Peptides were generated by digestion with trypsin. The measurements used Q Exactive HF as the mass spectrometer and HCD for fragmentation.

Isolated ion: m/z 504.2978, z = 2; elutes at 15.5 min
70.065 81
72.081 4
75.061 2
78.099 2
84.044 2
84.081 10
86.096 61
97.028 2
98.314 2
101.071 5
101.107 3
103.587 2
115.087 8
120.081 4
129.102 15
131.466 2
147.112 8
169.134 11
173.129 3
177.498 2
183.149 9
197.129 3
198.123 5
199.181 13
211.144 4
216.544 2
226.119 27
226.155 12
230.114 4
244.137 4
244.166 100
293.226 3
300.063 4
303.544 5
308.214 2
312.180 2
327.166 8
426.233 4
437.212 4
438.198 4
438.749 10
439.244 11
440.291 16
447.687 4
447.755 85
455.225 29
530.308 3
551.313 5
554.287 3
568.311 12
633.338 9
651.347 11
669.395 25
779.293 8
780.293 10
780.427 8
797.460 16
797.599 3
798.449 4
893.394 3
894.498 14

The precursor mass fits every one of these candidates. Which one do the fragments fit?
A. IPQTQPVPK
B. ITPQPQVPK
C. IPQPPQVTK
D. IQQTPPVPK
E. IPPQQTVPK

A, IPQTQPVPK.

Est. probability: 99%
Annotation: 147.112 (y1 +K); 244.166 (y2 +P); 440.291 (y4 +PV); 669.395 (y6 +TQ); 797.460 (y7 +Q); 894.498 (y8 +P); 447.755 (y8++); 211.144 (b2 +IP); 568.311 (b5 +QTQ); 129.102 (y1-H2O); 226.155 (y2-H2O); 551.313 (y5-NH3); 780.427 (y7-NH3); 438.749 (y8-H2O++); 439.244 (y8-NH3++); 183.149 (a2); 169.134 (int PV-CO); 197.129 (int PV); 198.123 (int PQ-CO); 226.119 (int PQ); 230.114 (int QT); 327.166 (int PQT); 426.233 (int TQPV); 455.225 (int PQTQ); 651.347 (int PQTQPV); 70.065 (imm. P); 72.081 (imm. V); 84.044 (imm. Q-NH3); 84.081 (imm. K-NH3); 86.096 (imm. L/I); 101.071 (imm. Q); 101.107 (imm. K)